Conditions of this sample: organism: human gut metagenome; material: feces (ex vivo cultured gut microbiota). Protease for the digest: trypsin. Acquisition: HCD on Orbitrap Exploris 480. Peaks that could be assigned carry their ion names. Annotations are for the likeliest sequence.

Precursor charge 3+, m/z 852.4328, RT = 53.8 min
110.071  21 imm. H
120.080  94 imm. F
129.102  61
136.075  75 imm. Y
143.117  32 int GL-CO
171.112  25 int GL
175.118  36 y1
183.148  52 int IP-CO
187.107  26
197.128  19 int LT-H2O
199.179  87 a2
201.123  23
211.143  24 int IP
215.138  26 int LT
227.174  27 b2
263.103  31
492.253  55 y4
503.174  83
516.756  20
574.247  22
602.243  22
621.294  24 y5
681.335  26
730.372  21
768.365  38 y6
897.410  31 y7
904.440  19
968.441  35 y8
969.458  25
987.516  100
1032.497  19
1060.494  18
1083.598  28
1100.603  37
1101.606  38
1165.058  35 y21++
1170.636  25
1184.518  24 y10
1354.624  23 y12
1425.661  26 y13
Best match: LIPIDQLAHEAGLTDAEFEPYGR (probable)
Modified residues: none
Elemental formula: C115H175N29O37
Calculated monoisotopic mass: 2554.2704 Da
Bonds covered: 10 of 22
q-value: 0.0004
Precursor neutral mass: 2554.277 Da